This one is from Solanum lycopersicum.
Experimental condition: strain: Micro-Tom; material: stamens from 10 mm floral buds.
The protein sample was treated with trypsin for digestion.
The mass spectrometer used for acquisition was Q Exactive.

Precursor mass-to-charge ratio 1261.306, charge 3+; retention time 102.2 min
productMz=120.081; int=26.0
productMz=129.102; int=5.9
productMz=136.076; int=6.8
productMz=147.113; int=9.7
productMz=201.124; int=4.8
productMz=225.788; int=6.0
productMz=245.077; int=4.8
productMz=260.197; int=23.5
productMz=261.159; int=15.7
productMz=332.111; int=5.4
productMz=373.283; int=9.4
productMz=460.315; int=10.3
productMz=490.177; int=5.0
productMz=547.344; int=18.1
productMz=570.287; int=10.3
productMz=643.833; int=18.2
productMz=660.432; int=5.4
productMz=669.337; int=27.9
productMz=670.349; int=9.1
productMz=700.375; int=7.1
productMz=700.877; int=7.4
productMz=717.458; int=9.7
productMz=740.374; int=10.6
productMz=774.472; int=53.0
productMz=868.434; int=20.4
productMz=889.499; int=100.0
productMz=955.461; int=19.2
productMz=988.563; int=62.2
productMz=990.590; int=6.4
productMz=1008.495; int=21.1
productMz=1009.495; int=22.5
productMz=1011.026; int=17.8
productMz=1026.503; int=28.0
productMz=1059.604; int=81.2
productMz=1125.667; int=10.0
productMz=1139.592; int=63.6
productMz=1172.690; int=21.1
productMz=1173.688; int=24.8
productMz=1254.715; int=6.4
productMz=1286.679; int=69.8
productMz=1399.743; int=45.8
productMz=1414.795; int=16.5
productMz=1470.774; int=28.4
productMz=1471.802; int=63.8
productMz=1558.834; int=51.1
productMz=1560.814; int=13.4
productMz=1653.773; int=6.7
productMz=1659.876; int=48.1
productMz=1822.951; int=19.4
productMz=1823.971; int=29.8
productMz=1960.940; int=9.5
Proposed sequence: LSTMHVAQSALFLASDESAYTSGQNLAVDGGLSSILK
Confidence: 0.99
PTMs: none
Formula: C164H265N43O57S
Calculated mass: 3780.8880 Da
Bond coverage: 27 of 36
Stretches of unproven order: L1-S2, T3-V6, S15-A19, Q24-N25
Assigned peaks: imm. F at 120.081; y1-H2O at 129.102; imm. Y at 136.076; y1 at 147.113; b2 at 201.124; internal-DE at 245.077; y2 at 260.197; internal-LF at 261.159; internal-SDE at 332.111; y3 at 373.283; y4 at 460.315; y5 at 547.344; b11++ at 570.287; b12++ at 643.833; y6 at 660.432; b6 at 669.337; b13++ at 700.375; b13++ M+1 at 700.877; y7 at 717.458; b7 at 740.374; y8 at 774.472; b8 at 868.434; y9 at 889.499; b9 at 955.461; y10 at 988.563; b10-H2O at 1008.495; b10-NH3 at 1009.495; b10 at 1026.503; y11 at 1059.604; b11 at 1139.592; y12 at 1172.690; y12 M+1 at 1173.688; b12 at 1286.679; b13 at 1399.743; y14 at 1414.795; b14 at 1470.774; y15 at 1471.802; y16 at 1558.834; y17 at 1659.876; y18 at 1822.951